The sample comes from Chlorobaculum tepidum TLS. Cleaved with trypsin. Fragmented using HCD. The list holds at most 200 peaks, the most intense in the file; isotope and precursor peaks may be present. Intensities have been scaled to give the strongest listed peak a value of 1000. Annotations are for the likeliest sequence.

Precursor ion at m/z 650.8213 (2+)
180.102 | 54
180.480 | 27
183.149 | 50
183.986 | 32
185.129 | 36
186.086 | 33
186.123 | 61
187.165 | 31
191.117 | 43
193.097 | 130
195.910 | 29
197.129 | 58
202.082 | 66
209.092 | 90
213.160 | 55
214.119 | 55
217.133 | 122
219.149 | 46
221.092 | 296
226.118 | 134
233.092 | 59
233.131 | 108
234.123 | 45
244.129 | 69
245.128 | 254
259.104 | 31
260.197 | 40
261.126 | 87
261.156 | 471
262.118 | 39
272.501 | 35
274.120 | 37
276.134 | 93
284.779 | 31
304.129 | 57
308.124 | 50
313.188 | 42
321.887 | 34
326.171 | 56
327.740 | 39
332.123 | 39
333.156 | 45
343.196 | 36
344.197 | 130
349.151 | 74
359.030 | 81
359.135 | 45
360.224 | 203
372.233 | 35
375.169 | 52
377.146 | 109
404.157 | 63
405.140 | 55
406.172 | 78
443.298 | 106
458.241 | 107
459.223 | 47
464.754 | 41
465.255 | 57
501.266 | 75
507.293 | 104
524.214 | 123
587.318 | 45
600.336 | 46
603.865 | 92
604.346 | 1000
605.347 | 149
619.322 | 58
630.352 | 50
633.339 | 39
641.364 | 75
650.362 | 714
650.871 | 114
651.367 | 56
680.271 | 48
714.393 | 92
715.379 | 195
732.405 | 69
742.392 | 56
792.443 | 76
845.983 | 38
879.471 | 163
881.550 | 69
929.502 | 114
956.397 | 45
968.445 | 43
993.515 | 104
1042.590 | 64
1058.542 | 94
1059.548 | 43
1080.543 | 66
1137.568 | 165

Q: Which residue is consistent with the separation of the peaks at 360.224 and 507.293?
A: The match is phenylalanine (F): gap 147.069, residue mass 147.068.

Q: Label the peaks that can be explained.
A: 261.156 y(2) +NK | 360.224 y(3) +V | 507.293 y(4) +F | 604.346 y(5) +P | 732.405 y(6) +Q | 879.471 y(7) +F | 993.515 y(8) +N | 1080.543 y(9) +S | 1137.568 y(10) +G | 221.092 b(2) +YG | 308.124 b(3) +S | 244.129 y(2)-NH3 | 343.196 y(3)-NH3 | 587.318 y(5)-NH3 | 715.379 y(6)-NH3 | 404.157 b(4)-H2O | 405.140 b(4)-NH3 | 680.271 b(6)-NH3 | 193.097 a(2) | 186.123 internal VN-CO | 202.082 internal SN | 214.119 internal VN | 217.133 internal PF-CO | 226.118 internal QP | 234.123 internal NF-CO | 245.128 internal PF | 259.104 internal GSN | 262.118 internal NF | 276.134 internal FQ | 344.197 internal PFV | 349.151 internal SNF | 406.172 internal GSNF | 458.241 internal PFVN | 605.347 y(5) isotope

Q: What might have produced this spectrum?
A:
1. YGSNFQPFVNK, probability 99%